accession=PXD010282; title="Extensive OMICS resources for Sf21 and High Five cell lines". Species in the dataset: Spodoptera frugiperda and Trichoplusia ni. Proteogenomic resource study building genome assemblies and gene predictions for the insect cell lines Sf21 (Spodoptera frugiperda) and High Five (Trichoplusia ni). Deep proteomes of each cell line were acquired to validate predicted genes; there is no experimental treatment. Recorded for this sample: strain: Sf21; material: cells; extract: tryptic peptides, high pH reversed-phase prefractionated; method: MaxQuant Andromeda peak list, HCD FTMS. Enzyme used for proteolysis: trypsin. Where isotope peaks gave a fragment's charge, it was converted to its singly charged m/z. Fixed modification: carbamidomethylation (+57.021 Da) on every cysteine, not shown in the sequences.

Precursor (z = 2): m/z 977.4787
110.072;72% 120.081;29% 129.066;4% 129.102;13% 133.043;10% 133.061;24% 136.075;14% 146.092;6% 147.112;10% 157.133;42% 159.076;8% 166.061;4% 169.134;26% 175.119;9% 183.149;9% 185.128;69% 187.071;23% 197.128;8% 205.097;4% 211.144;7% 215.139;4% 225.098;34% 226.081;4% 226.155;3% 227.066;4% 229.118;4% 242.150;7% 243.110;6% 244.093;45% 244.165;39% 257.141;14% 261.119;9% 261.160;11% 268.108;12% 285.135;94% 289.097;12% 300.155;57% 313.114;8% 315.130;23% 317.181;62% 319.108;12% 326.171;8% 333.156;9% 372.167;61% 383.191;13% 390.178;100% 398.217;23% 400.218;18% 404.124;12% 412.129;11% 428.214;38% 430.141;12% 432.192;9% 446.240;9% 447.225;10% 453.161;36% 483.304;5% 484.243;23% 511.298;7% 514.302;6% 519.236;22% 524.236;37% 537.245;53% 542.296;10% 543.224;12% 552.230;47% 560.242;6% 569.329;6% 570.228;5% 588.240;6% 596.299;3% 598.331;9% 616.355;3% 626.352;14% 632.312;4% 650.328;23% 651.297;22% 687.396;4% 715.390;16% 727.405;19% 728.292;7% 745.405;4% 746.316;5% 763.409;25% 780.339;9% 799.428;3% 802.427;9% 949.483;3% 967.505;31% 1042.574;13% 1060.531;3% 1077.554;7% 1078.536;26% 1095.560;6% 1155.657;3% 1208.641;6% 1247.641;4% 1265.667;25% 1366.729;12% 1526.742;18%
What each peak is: 390.178 y3, 537.245 y4, 650.328 y5, 763.409 y6, 967.505 y8, 1095.560 y9, 1208.641 y10, 1265.667 y11, 1366.729 y12, 1526.742 y13, 185.128 b2, 300.155 b3, 428.214 b4, 588.240 b5, 746.316 b7, 372.167 y3-H2O, 519.236 y4-H2O, 632.312 y5-H2O, 745.405 y6-H2O, 949.483 y8-H2O, 1077.554 y9-H2O, 1078.536 y9-NH3, 570.228 b5-H2O, 157.133 a2, 400.218 a4, 159.076 internal-TG, 187.071 internal-AD, 205.097 internal-GF, 225.098 internal-HS, 242.150 internal-LQ, 244.093 internal-DQ, 257.141 internal-FH-CO, 261.160 internal-FL, 285.135 internal-FH, 289.097 internal-QC, 315.130 internal-ADQ, 319.108 internal-CTG, 333.156 internal-QGF, 398.217 internal-IFH, 404.124 internal-DQC, 432.192 internal-CTGL, 446.240 internal-LQGF, 511.298 internal-LIFH, 110.072 Imm-H, 120.081 Imm-F, 133.043 Imm-C(cam)
Best match: LADQCTGLQGFLIFHSF (prob. 0.99)
PTMs: only the fixed ones
Matched intensity: 63%
Bonds covered: 12 of 16
Neutral mass: 1952.943 Da
Peptide ends: one end was not made by the enzyme
Stretches of unproven order: L1-A2, G10-F11, H15-F17